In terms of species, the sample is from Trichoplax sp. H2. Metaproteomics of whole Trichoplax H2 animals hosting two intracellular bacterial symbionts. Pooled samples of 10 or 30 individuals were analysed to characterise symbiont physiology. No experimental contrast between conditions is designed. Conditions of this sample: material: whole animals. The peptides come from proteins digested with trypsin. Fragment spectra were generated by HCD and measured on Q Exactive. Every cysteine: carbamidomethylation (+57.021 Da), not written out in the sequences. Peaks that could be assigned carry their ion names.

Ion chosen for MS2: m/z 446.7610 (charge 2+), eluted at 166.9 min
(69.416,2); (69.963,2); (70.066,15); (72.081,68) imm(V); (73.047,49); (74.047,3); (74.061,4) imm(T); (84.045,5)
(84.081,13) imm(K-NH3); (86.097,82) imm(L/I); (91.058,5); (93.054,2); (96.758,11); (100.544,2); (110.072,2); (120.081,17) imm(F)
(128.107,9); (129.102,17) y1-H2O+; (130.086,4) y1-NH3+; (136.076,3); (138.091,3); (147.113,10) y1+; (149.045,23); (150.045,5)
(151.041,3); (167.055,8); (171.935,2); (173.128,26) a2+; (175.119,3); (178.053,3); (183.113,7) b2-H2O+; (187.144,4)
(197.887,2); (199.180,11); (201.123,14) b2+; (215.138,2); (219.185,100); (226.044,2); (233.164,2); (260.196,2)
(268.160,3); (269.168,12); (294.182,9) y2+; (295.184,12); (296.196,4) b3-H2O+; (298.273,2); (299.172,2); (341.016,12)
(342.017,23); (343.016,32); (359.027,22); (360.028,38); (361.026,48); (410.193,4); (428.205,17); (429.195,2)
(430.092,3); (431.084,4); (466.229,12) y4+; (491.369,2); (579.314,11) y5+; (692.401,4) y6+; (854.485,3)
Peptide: VTIIGDFK
ID confidence: 0.99
Also possible: n/a
PTMs: none | Formula: C42H69N9O12 | Theoretical neutral mass: 891.5066 Da | Backbone bonds with an ion: 5 of 7 | Precursor neutral mass: 891.507 Da | Order not fixed by the main ion series: V1-T2, G5-D6